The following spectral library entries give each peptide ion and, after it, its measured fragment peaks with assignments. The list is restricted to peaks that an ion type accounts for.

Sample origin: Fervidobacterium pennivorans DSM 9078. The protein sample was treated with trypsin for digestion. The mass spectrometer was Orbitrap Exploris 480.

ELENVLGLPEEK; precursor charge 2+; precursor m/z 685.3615
129.102 22 y1-H2O
130.086 6 y1-NH3
147.113 10 y1
215.139 52 a2
225.123 18 b2-H2O
226.082 9 EN-H2O internal
227.102 11 PE internal
243.134 21 b2
244.093 18 EN internal
258.144 11 y2-H2O
276.155 19 y2
343.160 7 ENV internal
354.166 10 b3-H2O
356.145 17 PEE internal
372.176 6 b3
468.207 12 b4-H2O
469.195 6 b4-NH3
484.240 9 y4-H2O
486.219 6 b4
502.250 100 y4
567.276 15 b5-H2O
585.287 8 b5
615.334 9 y5
672.355 46 y6
785.439 57 y7
884.514 11 y8
998.549 15 y9
1127.590 11 y10
Estimated probability: 99%

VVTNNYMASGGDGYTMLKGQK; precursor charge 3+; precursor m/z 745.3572
129.102 22 y1-H2O
136.076 38 immonium Y
147.113 13 y1
171.149 100 a2
199.144 43 b2
216.098 23 TN internal
229.093 11 NN internal
237.123 63 YT-CO internal
265.118 18 YT internal
278.114 10 NY internal
322.140 15 GYT internal
330.141 17 TNN internal
332.193 27 y3
392.157 11 NNY internal
460.291 29 y4
493.202 11 TNNY internal
573.373 13 y5
627.811 10 y12 2+
671.325 18 y13 2+
704.413 14 y6
706.846 18 y14 2+
772.366 14 y15 2+
772.867 16 y15 2+ M+1
805.462 28 y7
1025.542 19 y9
1197.593 10 y11
1254.615 21 y12
1341.649 29 y13
1412.682 28 y14
1543.721 13 y15
Estimated probability: 99%

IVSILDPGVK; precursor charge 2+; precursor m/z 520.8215
129.102 12 y1-H2O
130.086 3 y1-NH3
147.112 8 y1
155.081 6 PG internal
173.128 11 SI-CO internal
185.164 82 a2
199.180 7 IL-CO internal
201.123 8 SI internal
213.159 24 b2
227.175 4 IL internal
246.181 3 y2
254.149 10 PGV internal
282.180 9 b3-H2O
300.191 6 b3
400.255 100 y4
515.281 6 y5
628.364 10 y6
741.446 6 y7
828.480 51 y8
927.547 9 y9
Estimated probability: 99%